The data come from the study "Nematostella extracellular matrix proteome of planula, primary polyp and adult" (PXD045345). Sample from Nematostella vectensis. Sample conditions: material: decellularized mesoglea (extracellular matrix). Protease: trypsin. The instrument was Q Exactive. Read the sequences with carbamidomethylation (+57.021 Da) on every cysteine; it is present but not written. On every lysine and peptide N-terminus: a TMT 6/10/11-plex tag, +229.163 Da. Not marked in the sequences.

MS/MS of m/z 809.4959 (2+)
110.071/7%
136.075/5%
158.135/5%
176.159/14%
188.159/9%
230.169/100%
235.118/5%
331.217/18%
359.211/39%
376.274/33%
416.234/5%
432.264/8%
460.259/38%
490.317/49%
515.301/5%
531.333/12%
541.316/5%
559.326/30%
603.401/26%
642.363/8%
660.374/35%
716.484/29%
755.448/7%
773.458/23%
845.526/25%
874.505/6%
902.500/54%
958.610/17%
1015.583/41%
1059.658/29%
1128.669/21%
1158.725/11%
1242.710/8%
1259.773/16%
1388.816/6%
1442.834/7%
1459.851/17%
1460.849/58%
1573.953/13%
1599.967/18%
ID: ETVTLELINK (high, 99%)
Modifications: only the fixed ones; Error: +1.1 ppm; Matched intensity: 80%; Bond coverage: 9 of 9; Precursor neutral mass: 1616.977 Da
Annotation: 230.169 intact tag | 331.217 a1 | 359.211 b1 | 376.274 y1 | 432.264 a2 | 460.259 b2 | 490.317 y2 | 531.333 a3 | 541.316 b3-H2O | 559.326 b3 | 603.401 y3 | 642.363 b4-H2O | 660.374 b4 | 716.484 y4 | 755.448 b5-H2O | 773.458 b5 | 845.526 y5 | 874.505 a6 | 902.500 b6 | 958.610 y6 | 1015.583 b7 | 1059.658 y7 | 1128.669 b8 | 1158.725 y8 | 1242.710 b9 | 1259.773 y9